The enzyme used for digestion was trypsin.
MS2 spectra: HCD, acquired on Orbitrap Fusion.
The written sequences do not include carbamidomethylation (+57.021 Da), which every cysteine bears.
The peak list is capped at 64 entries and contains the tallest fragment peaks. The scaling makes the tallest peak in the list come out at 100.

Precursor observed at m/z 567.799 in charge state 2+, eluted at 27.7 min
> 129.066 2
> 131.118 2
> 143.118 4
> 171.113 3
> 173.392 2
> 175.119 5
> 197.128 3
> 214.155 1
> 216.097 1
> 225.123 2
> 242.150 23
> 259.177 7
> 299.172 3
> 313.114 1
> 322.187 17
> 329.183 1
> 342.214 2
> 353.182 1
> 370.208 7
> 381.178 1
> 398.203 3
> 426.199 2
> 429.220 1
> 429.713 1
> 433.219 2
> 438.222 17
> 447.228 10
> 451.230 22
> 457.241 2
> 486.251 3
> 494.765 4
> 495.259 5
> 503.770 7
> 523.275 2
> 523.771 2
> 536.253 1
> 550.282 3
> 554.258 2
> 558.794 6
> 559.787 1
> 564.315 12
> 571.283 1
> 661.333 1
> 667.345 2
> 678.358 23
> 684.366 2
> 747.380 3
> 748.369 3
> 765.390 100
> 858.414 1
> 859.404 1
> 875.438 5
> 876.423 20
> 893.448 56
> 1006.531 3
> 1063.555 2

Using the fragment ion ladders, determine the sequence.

With m/z 567.799 and charge 2+, the precursor has a neutral mass of 1133.583 Da.

We read the y series from the C-terminus, starting from water plus a proton (19.018):
y1 175.119: +156.101 = R
y2 322.187: +147.068 = F
y3 451.230: +129.043 = tentatively E
y4 564.315: +113.085 = L/I
y5 678.358: +114.043 = N
y6 765.390: +87.032 = S
y7 893.448: +128.058 = Q
y8 1006.531: +113.083 = L/I
y9 1063.555: +57.024 = G
From the end of the y ladder to the whole peptide (MH+): 71.04 = A

The b-ion series, read from the N-terminus, with a start of 1.007 (one proton):
b 129.066: +128.059 = tentatively Q, or A + G, order unknown
b 242.150: +113.084 = L/I
b 370.208: +128.058 = Q
b 457.241: +87.033 = S
b 571.283: +114.042 = N
b 684.366: +113.083 = L/I
Difference between MH+ less water and the last b ion: 432.21 = an unassigned stretch

Reading, N- to C-terminus: AGLQSNL{129.043}FR (unresolved stretches are given as masses). I and L are not distinguished.

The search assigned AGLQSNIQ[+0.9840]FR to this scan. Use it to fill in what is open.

Gap 129.043 -> Q[+0.9840] (129.043)
Peptide mass: 1133.583 Da (calculated).

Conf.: 0.99
Peaks accounted for:
  175.119 y1
  322.187 y2
  451.230 y3
  564.315 y4
  678.358 y5
  765.390 y6
  893.448 y7
  447.228 y7 2+
  1006.531 y8
  503.770 y8 2+
  1063.555 y9
  129.066 b2
  242.150 b3
  370.208 b4
  457.241 b5
  571.283 b6
  684.366 b7
  433.219 y3-H2O
  661.333 y5-NH3
  747.380 y6-H2O
  748.369 y6-NH3
  875.438 y7-H2O
  876.423 y7-NH3
  438.222 y7-H2O 2+
  494.765 y8-H2O 2+
  495.259 y8-NH3 2+
  523.275 y9-H2O 2+
  523.771 y9-NH3 2+
  353.182 b4-NH3
  554.258 b6-NH3
  667.345 b7-NH3
  214.155 a3
  342.214 a4
  558.794 precursor-H2O 2+
  143.118 internal GL-CO
  171.113 internal GL
  216.097 internal QS
  299.172 internal GLQ
  329.183 internal LQS